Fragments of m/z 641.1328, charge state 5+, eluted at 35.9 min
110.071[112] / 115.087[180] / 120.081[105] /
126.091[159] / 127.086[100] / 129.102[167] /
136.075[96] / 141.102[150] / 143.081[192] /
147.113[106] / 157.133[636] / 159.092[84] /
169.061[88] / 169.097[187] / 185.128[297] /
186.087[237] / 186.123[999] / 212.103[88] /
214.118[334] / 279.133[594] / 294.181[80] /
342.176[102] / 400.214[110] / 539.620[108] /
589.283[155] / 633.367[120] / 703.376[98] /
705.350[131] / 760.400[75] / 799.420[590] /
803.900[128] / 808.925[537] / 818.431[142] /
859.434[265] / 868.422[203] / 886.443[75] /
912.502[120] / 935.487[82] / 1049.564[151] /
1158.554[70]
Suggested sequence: NVGQIFRPDAADSLTPNWK(ac)HLPIGYHGR
Confidence: good
PTMs: acetylation on K19; Formula: C145H217N43O40; Share of listed intensity explained: 58%; Measured neutral mass: 3200.628 Da
Fragment matches:
110.071[112] (H immonium) / 115.087[180] (int(AA-CO)) / 120.081[105] (F immonium) /
126.091[159] (K(ac)-NH3 immonium) / 127.086[100] (?) / 129.102[167] (?) /
136.075[96] (Y immonium) / 141.102[150] (?) / 143.081[192] (int(AA)) /
147.113[106] (?) / 157.133[636] (?) / 159.092[84] (W immonium) /
169.061[88] (?) / 169.097[187] (?) / 185.128[297] (?) /
186.087[237] (int(GQ)) / 186.123[999] (a2) / 212.103[88] (int(PN)) /
214.118[334] (b2) / 279.133[594] (?) / 294.181[80] (?) /
342.176[102] (?) / 400.214[110] (y7++) / 539.620[108] (y13+++) /
589.283[155] (y5) / 633.367[120] (?) / 703.376[98] (y11++) /
705.350[131] (int(PNWK(ac)H)) / 760.400[75] (y12++) / 799.420[590] (y7) /
803.900[128] (?) / 808.925[537] (y13++) / 818.431[142] (int(PNWK(ac)HL)) /
859.434[265] (?) / 868.422[203] (?) / 886.443[75] (?) /
912.502[120] (b8) / 935.487[82] (?) / 1049.564[151] (y9) /
1158.554[70] (?)

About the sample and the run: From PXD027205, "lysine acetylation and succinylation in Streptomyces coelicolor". Biological source: Streptomyces coelicolor. Mycelium from TSB with 50 mM glucose was lysed in urea buffer with deacetylase inhibitors, TCA-precipitated and trypsin-digested. Acetyl- or succinyl-lysine peptides were enriched with antibody beads and run by nanoLC-MS/MS, data-dependent top 20, on a Q Exactive Orbitrap. Sample conditions: strain: M145; material: mycelium cells; medium: TSB with 50 mM glucose; time: log phase, 2 days. Protease used: trypsin. Tandem mass spectra were obtained on Q Exactive HF-X by means of HCD fragmentation.